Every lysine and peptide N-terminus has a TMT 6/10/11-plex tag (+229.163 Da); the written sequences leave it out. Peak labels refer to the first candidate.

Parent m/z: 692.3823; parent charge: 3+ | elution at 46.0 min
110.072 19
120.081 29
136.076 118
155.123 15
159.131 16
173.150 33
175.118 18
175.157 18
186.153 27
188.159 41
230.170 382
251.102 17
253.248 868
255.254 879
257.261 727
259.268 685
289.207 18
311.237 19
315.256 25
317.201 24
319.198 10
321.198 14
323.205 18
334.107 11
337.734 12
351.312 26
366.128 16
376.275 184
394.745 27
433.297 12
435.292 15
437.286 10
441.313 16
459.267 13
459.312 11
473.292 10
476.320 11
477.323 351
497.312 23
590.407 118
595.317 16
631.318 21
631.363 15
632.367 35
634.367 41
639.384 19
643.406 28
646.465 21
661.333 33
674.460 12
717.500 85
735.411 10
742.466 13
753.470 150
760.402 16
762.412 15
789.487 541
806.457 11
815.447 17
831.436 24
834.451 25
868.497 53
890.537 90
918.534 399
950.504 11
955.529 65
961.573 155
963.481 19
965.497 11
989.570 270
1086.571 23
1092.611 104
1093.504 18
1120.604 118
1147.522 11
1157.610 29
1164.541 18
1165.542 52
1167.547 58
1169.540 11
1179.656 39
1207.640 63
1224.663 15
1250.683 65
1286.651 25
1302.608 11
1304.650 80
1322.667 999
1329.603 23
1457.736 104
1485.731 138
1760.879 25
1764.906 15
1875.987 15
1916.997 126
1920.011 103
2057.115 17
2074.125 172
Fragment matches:
b8 1322.667
b3 789.487
b4 918.534
intact tag 230.170
y2 477.323
b5 989.570
y1 376.275
a5 961.573
y4 753.470
b9 1485.731
y3 590.407
b6 1120.604
immonium Y 136.076
a9 1457.736
a6 1092.611
a4 890.537
b8-H2O 1304.650
y6 955.529
b7 1207.640
y5 868.497
y8 1157.610
y9 1286.651
b1 317.201
y7 1086.571
a2 646.465
a1 289.207
int(SDY) 366.128
b7-H2O++ 595.317
b2 674.460
b2++ 337.734
int(MSD) 334.107
y2-H2O 459.312
int(KD) 473.292
Top hit: SKDEAMSDYITK
Est. probability: 99%
Mods: only the fixed ones
Chemical formula: C82[13C]12H154N17[15N]3O29S
Error: +1.2 ppm
Matched intensity: 49%
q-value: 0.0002
Observed mass: 2074.125 Da
Residues the ladder does not order: none

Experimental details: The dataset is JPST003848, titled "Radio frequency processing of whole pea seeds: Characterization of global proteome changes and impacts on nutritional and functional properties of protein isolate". Sample origin: Lathyrus oleraceus subsp. oleraceus. The protease here was trypsin. Analysis was carried out on Q Exactive.